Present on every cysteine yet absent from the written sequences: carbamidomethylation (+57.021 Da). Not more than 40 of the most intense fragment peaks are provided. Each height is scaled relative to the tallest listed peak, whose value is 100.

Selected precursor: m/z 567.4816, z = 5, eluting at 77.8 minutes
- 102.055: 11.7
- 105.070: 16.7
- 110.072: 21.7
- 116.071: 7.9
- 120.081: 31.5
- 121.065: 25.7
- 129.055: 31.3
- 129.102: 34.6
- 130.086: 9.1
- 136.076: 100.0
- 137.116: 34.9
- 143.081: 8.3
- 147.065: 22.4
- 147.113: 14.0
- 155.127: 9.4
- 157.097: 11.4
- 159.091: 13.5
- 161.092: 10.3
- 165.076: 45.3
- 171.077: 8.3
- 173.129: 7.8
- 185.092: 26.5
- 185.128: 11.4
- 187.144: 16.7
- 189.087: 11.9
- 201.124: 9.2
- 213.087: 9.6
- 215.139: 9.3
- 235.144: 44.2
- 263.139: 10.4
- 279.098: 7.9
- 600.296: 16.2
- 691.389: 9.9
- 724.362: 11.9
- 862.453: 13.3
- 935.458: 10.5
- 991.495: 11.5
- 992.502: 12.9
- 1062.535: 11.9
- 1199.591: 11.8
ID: VYDPSTSTLNVRWDHAEGNPRQYK - very likely
Modifications: none; Formula: C124H185N37O40; Monoisotopic mass: 2832.3580 Da; Order not shown by the fragments: V1-Y2, D3-T6, S7-L9, N10-D14, G18-N19, P20-Y23
Assignments: 102.055 -> E immonium, 110.072 -> H immonium, 129.102 -> y1-H2O, 130.086 -> y1-NH3, 136.076 -> Y immonium, 147.113 -> y1, 157.097 -> int PS-CO, 159.091 -> W immonium, 161.092 -> int ST-CO, 171.077 -> int ST-H2O, 185.092 -> int PS, 187.144 -> int TL-CO, 189.087 -> int ST, 213.087 -> int DP, 215.139 -> int TL, 235.144 -> a2, 263.139 -> b2, 279.098 -> int YD, 600.296 -> y10 2+, 691.389 -> y5, 724.362 -> y18 3+, 862.453 -> y7, 935.458 -> y15 2+, 991.495 -> y8, 992.502 -> y8 M+1, 1062.535 -> y9, 1199.591 -> y10

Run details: The analysed material came from Homo sapiens. The sample: material: breast tumour tissue (FFPE) spiked with super-SILAC mix. Digestion of the proteins employed trypsin. These are HCD spectra.